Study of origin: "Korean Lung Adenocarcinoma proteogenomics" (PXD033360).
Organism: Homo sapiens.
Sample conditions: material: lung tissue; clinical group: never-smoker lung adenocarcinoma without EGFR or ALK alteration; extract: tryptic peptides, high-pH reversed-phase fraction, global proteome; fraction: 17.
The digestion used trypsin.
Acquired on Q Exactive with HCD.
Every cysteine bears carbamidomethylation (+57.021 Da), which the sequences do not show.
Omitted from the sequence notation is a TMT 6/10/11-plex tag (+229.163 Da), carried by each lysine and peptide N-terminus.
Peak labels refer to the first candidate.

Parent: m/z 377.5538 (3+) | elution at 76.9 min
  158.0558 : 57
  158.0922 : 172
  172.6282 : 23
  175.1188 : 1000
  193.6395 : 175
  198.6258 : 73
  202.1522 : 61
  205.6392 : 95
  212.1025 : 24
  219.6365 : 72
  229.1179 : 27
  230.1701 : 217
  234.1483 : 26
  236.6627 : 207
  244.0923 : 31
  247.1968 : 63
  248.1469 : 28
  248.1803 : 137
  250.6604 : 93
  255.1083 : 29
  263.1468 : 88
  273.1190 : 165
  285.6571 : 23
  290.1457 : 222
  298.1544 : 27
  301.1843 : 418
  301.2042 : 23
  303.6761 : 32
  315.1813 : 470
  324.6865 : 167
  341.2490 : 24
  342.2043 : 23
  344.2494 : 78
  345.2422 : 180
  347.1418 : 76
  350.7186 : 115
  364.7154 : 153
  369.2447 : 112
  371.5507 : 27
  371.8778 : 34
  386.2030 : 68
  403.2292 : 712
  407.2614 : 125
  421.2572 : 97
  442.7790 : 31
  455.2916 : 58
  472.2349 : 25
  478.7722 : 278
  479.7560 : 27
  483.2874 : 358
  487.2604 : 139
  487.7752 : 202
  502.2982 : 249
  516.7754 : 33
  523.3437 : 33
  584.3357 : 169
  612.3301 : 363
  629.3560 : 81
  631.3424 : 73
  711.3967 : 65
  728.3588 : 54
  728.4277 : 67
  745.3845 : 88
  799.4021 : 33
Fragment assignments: y1+ +R = 175.1188, y2+ +D = 290.1457, y3+ +L = 403.2292, y4+ +V = 502.2982, y5+ +E = 631.3424, y6+ +N = 745.3845, b1++ +R = 193.6395, b2++ +N = 250.6604, b3+ +E = 629.3560, b3++ = 315.1813, b4+ +V = 728.4277, b4++ = 364.7154, b5++ +L = 421.2572, b6++ +D = 478.7722, y1-NH3+ = 158.0922, y2-NH3+ = 273.1190, y3-NH3+ = 386.2030, y6-NH3+ = 728.3588, b2-NH3+ = 483.2874, b3-NH3+ = 612.3301, b4-NH3+ = 711.3967, parent-H2O+++ = 371.5507, parent-NH3+++ = 371.8778, internal EV = 229.1179, internal NE = 244.0923, internal EVL = 342.2043, intact tag = 230.1701
Suggested sequence: RNEVLDR
Est. probability: 0.99
PTMs: only the fixed ones | Formula: C44[13C]4H84N15[15N]O15 | Theoretical neutral mass: 1129.6407 Da | Error: -1.0 ppm | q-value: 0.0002 | Protein: Spectrin alpha chain, non-erythrocytic 1 (SPTAN1, Q13813) | Position in protein: 1526-1532 | Protein's organism: Homo sapiens | Precursor neutral mass: 1129.640 Da | Order taken from the database: none